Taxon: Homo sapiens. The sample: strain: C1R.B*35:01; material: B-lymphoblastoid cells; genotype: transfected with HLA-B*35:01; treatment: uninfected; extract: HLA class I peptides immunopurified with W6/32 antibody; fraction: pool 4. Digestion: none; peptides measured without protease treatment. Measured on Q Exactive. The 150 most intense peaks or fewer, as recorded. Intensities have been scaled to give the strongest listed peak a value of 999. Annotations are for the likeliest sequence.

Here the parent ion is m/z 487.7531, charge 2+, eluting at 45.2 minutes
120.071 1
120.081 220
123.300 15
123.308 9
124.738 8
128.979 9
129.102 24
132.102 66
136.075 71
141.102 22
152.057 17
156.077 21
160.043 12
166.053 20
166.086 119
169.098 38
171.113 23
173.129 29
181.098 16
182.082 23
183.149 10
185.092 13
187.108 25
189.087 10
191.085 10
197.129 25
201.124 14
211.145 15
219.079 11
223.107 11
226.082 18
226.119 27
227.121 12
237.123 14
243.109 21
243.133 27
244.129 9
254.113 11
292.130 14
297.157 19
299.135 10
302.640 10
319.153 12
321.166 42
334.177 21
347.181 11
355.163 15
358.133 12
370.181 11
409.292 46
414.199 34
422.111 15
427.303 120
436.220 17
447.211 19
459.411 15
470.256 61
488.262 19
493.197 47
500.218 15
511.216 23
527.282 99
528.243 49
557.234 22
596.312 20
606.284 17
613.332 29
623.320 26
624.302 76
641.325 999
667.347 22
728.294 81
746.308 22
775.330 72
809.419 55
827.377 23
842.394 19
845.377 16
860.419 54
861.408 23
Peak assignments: 120.081 imm(F), 141.102 int PA-CO, 166.086 y1, 169.098 int PA, 183.149 a2, 185.092 int PS, 189.087 int ST, 211.145 b2, 237.123 y2, 243.109 int QN, 334.177 y3, 414.199 int PSTQ, 527.282 b5, 528.243 int PSTQN, 613.332 a6, 623.320 b6-H2O, 624.302 b6-NH3, 641.325 b6, 809.419 b8, 861.408 y8
Call: IPSTQNPAF (99%)
Source protein: B-cell scaffold protein with ankyrin repeats (BANK1, Q8NDB2); Location: 427-435; Neutral mass: 973.492 Da